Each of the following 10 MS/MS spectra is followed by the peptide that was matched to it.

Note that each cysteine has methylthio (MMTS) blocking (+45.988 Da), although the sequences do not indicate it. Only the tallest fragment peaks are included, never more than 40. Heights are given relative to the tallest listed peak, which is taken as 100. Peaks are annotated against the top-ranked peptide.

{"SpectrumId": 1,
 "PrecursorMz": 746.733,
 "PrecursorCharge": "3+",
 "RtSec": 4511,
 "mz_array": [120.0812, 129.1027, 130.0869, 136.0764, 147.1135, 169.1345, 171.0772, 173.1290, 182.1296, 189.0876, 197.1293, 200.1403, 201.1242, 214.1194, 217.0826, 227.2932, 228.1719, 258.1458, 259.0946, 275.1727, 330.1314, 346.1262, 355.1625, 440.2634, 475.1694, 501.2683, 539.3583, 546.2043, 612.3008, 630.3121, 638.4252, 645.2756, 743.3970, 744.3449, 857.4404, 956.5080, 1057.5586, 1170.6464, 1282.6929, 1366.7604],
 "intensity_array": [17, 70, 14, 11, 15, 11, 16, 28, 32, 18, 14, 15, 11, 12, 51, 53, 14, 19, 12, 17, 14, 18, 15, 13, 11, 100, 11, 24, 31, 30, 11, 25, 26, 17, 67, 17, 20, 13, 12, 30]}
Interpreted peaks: 147.1135 y(1) +K, 275.1727 y(2) +Q, 501.2683 y(4) +PE, 630.3121 y(5) +E, 743.3970 y(6) +I, 857.4404 y(7) +N, 956.5080 y(8) +V, 1057.5586 y(9) +T, 1170.6464 y(10) +L, 1366.7604 y(12) +PV, 217.0826 b(2) +TD, 346.1262 b(3) +E, 475.1694 b(4) +E, 546.2043 b(5) +A, 645.2756 b(6) +V, 744.3449 b(7) +V, 1282.6929 b(12), 129.1027 y(1)-H2O, 130.0869 y(1)-NH3, 258.1458 y(2)-NH3, 612.3008 y(5)-H2O, 189.0876 a(2), 169.1345 internal PV-CO, 173.1290 internal TV-CO, 197.1293 internal PV, 201.1242 internal TV, 214.1194 internal VN, 228.1719 internal VK, 259.0946 internal EE, 330.1314 internal EEA, 355.1625 internal PEQ
Leading candidate: TDEEAVVKPVLTVNIEPEQK (0.99)
Modifications: none; Elemental formula: C98H164N24O35

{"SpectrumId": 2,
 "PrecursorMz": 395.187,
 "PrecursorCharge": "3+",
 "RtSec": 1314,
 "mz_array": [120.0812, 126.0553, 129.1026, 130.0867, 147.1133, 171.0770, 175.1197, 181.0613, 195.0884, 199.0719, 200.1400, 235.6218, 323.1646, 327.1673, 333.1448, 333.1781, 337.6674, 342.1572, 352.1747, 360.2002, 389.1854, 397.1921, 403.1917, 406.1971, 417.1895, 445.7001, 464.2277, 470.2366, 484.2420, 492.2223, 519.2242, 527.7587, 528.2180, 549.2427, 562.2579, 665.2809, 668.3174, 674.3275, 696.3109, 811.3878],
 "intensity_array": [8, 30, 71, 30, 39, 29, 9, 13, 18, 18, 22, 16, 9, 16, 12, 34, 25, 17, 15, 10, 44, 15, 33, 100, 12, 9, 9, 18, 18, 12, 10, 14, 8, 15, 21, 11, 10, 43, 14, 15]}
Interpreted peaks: 147.1133 y(1) +K, 333.1781 y(3) +GE, 470.2366 y(4) +H, 235.6218 y(4)++, 674.3275 y(6) +GF, 337.6674 y(6)++, 811.3878 y(7) +H, 406.1971 y(7)++, 484.2420 y(9)++ +GV, 323.1646 y(9)+++, 527.7587 y(10)++ +S, 352.1747 y(10)+++, 519.2242 b(10)++, 129.1026 y(1)-H2O, 130.0867 y(1)-NH3, 397.1921 y(7)-H2O++, 199.0719 b(2)-H2O, 492.2223 b(5)-H2O, 549.2427 b(6)-H2O, 696.3109 b(7)-H2O, 417.1895 b(8)-H2O++, 445.7001 b(9)-H2O++, 389.1854 precursor-H2O+++, 195.0884 internal HG, 342.1572 internal HGF, 120.0812 immonium F
Leading candidate: ESGVHGFHGEK (0.99)
Modifications: none; Elemental formula: C51H74N16O17

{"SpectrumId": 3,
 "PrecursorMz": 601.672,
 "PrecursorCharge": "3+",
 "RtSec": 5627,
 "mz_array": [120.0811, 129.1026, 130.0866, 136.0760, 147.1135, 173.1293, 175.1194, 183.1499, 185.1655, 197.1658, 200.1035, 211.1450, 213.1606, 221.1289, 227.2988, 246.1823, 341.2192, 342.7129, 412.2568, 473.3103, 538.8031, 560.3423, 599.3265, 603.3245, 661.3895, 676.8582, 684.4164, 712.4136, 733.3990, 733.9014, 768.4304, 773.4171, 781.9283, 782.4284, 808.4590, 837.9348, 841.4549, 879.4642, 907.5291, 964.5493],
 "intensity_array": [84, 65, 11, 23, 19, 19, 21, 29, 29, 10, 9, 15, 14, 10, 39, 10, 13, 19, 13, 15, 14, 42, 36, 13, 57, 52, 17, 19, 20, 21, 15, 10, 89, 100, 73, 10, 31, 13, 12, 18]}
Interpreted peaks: 147.1135 y(1) +K, 246.1823 y(2) +V, 473.3103 y(5) +GGL, 560.3423 y(6) +S, 661.3895 y(7) +T, 808.4590 y(8) +F, 907.5291 y(9) +V, 964.5493 y(10) +G, 213.1606 b(2) +VL, 341.2192 b(3) +Q, 412.2568 b(4) +A, 768.4304 b(7) +LEN, 129.1026 y(1)-H2O, 130.0866 y(1)-NH3, 879.4642 b(9)-NH3, 185.1655 a(2), 120.0811 immonium F
Leading candidate: VLQALENAGVFTSGGLVK (0.99)
Modifications: none; Elemental formula: C81H135N21O25

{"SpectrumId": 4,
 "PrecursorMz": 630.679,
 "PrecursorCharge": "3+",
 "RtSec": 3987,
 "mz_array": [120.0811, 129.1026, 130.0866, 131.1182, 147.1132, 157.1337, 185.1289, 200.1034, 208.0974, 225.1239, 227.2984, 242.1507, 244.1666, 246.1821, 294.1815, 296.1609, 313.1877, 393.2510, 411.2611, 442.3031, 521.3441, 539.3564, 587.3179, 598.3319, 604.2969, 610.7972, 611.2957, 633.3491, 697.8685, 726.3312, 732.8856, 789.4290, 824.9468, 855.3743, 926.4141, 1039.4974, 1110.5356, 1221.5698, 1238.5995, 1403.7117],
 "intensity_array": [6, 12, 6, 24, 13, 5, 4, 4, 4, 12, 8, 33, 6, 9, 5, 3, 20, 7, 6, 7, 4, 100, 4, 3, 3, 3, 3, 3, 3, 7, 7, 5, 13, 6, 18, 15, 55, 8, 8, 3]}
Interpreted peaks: 147.1132 y(1) +K, 246.1821 y(2) +V, 442.3031 y(4) +PV, 539.3564 y(5) +P, 732.8856 y(13)++, 789.4290 y(14)++ +L, 824.9468 y(15)++ +A, 242.1507 b(2) +IQ, 313.1877 b(3) +A, 129.1026 y(1)-H2O, 130.0866 y(1)-NH3, 225.1239 b(2)-NH3, 296.1609 b(3)-NH3, 157.1337 internal AL-CO, 185.1289 internal AL, 200.1034 internal QA, 294.1815 internal PPV, 393.2510 internal PPVV
Leading candidate: IQALAEGRPWNDPPVVK (0.90)
Modifications: none; Elemental formula: C86H136N24O24

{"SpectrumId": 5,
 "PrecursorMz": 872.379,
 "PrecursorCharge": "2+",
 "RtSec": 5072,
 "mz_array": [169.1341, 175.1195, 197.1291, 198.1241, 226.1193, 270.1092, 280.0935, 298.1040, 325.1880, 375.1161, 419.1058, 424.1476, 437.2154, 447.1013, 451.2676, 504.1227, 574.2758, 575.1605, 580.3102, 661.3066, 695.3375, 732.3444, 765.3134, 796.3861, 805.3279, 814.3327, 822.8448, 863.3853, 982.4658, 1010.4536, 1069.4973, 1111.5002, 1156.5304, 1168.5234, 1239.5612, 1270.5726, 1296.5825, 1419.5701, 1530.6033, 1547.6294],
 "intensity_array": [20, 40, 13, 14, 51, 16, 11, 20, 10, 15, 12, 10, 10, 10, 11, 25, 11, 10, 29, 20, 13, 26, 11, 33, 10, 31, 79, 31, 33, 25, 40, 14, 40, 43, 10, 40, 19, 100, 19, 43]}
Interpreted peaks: 175.1195 y(1) +R, 451.2676 y(3) +YI, 580.3102 y(4) +E, 695.3375 y(5) +D, 796.3861 y(6) +T, 982.4658 y(7) +W, 1069.4973 y(8) +S, 1156.5304 y(9) +S, 1270.5726 y(10) +N, 1419.5701 y(11) +C, 1547.6294 y(12) +Q, 822.8448 y(13)++ +P, 197.1291 b(2) +VP, 325.1880 b(3) +Q, 1530.6033 y(12)-NH3, 765.3134 y(12)-H2O++, 814.3327 y(13)-NH3++, 169.1341 a(2), 198.1241 internal PQ-CO, 226.1193 internal PQ, 375.1161 internal PQC
Leading candidate: VPQCNSSWTDEYIR (0.99)
Modifications: only the fixed ones; Elemental formula: C74H110N20O25S2

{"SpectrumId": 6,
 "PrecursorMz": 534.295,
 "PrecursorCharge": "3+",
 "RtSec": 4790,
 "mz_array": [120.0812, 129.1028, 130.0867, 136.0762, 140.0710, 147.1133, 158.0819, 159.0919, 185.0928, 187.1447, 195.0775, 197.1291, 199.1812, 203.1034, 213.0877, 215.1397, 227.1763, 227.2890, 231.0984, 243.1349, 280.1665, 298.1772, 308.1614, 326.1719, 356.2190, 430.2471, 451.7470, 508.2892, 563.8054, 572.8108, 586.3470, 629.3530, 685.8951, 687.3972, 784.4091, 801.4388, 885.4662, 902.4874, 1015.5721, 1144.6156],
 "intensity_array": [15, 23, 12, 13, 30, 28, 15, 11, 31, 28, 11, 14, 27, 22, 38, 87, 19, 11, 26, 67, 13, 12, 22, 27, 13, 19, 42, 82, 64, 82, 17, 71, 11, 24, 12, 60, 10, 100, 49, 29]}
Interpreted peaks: 147.1133 y(1) +K, 430.2471 y(3) +PW, 586.3470 y(4) +R, 687.3972 y(5) +T, 801.4388 y(6) +N, 902.4874 y(7) +T, 451.7470 y(7)++, 1015.5721 y(8) +L, 508.2892 y(8)++, 1144.6156 y(9) +E, 572.8108 y(9)++, 629.3530 y(10)++ +L, 685.8951 y(11)++ +I, 231.0984 b(2) +ET, 129.1028 y(1)-H2O, 130.0867 y(1)-NH3, 784.4091 y(6)-NH3, 885.4662 y(7)-NH3, 563.8054 y(9)-H2O++, 213.0877 b(2)-H2O, 326.1719 b(3)-H2O, 203.1034 a(2), 187.1447 internal TI-CO, 197.1291 internal TI-H2O, 199.1812 internal IL-CO, 215.1397 internal TI, 227.1763 internal IL, 243.1349 internal LE, 356.2190 internal ILE, 159.0919 immonium W
Leading candidate: ETILELTNTRPWK (0.99)
Modifications: none; Elemental formula: C72H117N19O22

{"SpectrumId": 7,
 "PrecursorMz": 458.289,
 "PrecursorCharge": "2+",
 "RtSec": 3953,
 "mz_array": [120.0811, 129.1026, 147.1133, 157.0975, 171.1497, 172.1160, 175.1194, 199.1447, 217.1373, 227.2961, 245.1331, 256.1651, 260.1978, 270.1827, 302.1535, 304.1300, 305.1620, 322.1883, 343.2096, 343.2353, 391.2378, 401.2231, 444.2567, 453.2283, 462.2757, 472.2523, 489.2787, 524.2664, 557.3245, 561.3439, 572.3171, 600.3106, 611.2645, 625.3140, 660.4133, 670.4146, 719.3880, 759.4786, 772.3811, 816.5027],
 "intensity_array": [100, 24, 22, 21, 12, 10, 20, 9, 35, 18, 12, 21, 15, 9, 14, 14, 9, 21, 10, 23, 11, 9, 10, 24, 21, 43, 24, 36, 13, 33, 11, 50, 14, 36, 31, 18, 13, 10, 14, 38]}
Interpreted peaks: 147.1133 y(1) +K, 260.1978 y(2) +I, 391.2378 y(3) +M, 462.2757 y(4) +A, 561.3439 y(5) +V, 660.4133 y(6) +V, 759.4786 y(7) +V, 816.5027 y(8) +G, 157.0975 b(2) +VG, 256.1651 b(3) +V, 129.1026 a(2), 270.1827 internal VVA, 302.1535 internal VAM, 401.2231 internal VVAM
Leading candidate: VGVVVAMIK (0.99)
Modifications: none; Elemental formula: C42H78N10O10S

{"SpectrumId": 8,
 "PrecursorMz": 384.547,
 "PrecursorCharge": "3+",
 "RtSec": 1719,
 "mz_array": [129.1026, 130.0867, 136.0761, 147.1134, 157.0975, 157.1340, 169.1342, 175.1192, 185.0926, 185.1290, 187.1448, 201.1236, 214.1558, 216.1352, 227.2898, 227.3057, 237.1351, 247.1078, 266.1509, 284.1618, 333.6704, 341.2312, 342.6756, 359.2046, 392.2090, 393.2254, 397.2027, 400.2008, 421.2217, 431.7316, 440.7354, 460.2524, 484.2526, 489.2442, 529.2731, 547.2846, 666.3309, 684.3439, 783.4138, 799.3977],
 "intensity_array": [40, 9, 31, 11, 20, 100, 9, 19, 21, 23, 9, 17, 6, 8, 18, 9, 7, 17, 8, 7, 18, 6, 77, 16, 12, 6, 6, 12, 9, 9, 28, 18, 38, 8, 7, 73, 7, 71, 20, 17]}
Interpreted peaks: 175.1192 y(1) +R, 359.2046 y(3) +PS, 460.2524 y(4) +T, 547.2846 y(5) +S, 684.3439 y(6) +H, 342.6756 y(6)++, 783.4138 y(7) +V, 392.2090 y(7)++, 440.7354 y(8)++ +P, 484.2526 y(9)++ +S, 185.1290 b(2) +AL, 529.2731 y(5)-H2O, 666.3309 y(6)-H2O, 333.6704 y(6)-H2O++, 431.7316 y(8)-H2O++, 157.1340 a(2), 157.0975 internal SP-CO, 185.0926 internal SP, 201.1236 internal LS, 237.1351 internal VH, 266.1509 internal SPV-H2O, 284.1618 internal SPV, 421.2217 internal SPVH
Leading candidate: ALSPVHSTPSR (0.90)
Modifications: none; Elemental formula: C49H82N16O16

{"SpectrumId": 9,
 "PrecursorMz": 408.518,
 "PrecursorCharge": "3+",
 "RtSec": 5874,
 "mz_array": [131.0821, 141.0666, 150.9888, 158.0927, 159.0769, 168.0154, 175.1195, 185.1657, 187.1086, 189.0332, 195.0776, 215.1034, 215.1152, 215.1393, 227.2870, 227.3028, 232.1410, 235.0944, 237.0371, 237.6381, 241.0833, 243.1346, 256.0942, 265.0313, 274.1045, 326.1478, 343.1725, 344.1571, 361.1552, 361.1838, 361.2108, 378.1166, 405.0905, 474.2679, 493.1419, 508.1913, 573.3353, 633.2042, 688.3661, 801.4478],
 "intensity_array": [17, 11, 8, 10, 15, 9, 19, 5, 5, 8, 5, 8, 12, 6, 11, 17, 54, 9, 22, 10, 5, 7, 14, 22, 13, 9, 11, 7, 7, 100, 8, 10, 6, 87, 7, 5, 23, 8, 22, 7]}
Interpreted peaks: 175.1195 y(1) +R, 232.1410 y(2) +G, 361.1838 y(3) +E, 474.2679 y(4) +L, 237.6381 y(4)++, 573.3353 y(5) +V, 688.3661 y(6) +D, 801.4478 y(7) +L, 159.0769 b(2) +GT, 274.1045 b(3) +D, 158.0927 y(1)-NH3, 215.1152 y(2)-NH3, 343.1725 y(3)-H2O, 344.1571 y(3)-NH3, 141.0666 b(2)-H2O, 256.0942 b(3)-H2O, 405.0905 b(4)-H2O, 633.2042 b(6)-H2O, 131.0821 a(2), 187.1086 internal DV-CO, 215.1034 internal DV, 215.1393 internal LE-CO, 237.0371 internal DC-CO, 243.1346 internal LE, 265.0313 internal DC, 378.1166 internal DCL, 493.1419 internal DCLD
Leading candidate: GTDCLDVLEGR (0.99)
Modifications: only the fixed ones; Elemental formula: C48H82N14O19S2; Protein: Phragmoplastin DRP1C (DRP1C, Q8LF21); Organism: Arabidopsis thaliana

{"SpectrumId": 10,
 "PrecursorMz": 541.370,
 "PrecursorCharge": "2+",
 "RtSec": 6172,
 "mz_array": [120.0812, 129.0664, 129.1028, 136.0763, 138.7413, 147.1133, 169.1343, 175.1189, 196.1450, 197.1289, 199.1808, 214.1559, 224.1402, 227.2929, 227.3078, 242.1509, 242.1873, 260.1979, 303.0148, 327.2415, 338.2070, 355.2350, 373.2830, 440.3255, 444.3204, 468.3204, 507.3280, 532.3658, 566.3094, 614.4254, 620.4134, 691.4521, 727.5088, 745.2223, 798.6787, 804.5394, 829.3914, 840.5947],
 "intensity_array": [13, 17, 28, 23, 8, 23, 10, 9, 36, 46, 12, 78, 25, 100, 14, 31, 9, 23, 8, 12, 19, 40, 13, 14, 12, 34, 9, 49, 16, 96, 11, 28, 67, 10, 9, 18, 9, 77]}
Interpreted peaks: 147.1133 y(1) +K, 260.1979 y(2) +L, 373.2830 y(3) +L, 444.3204 y(4) +A, 614.4254 y(6) +GL, 727.5088 y(7) +L, 840.5947 y(8) +L, 242.1509 b(2) +QI, 355.2350 b(3) +L, 468.3204 b(4) +L, 129.1028 y(1)-H2O, 242.1873 y(2)-H2O, 224.1402 b(2)-H2O, 338.2070 b(3)-NH3, 507.3280 b(5)-H2O, 620.4134 b(6)-H2O, 691.4521 b(7)-H2O, 804.5394 b(8)-H2O, 214.1559 a(2), 327.2415 a(3), 440.3255 a(4), 532.3658 precursor-H2O++
Leading candidate: QILLGLALLK (0.99)
Modifications: none; Elemental formula: C52H96N12O12

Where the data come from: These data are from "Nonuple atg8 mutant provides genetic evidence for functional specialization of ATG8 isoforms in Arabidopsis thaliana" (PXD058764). The sample is from Arabidopsis thaliana. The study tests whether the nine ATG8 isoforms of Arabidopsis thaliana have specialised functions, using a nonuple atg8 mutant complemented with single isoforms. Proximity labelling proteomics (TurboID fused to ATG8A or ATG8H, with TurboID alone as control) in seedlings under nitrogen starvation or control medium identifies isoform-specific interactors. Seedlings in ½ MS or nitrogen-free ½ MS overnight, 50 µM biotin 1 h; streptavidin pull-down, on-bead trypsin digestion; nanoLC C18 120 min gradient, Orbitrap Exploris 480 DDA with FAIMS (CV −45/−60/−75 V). Proteins were subjected to digestion with trypsin. The instrument in this experiment was Orbitrap Exploris 480; ions were fragmented by HCD.